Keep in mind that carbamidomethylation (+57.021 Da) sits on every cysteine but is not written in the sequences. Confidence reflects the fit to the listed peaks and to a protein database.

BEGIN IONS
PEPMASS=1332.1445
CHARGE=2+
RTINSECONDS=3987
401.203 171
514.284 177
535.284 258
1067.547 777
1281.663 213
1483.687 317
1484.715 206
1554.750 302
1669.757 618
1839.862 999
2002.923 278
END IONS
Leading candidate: LSELAFYGLDASDVDGFASAVSATTR 90%
PTMs: none
Elemental formula: C117H179N29O42
Bonds covered: 9 of 25
Protein's organism: Myxococcus xanthus
Assigned peaks: 1839.86 y19 | 1067.55 y11 | 1669.76 y17 | 1483.69 y15 | 1554.75 y16 | 2002.92 y20 | 535.28 y5 | 1281.66 y13 | 514.28 b5 | 401.20 int SELA

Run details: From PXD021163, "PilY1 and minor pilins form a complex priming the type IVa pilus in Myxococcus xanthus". Origin (species): Myxococcus xanthus DK 1622. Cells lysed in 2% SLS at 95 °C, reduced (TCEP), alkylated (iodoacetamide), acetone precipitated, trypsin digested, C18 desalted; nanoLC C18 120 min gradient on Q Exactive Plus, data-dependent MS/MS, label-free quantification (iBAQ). enzyme=trypsin.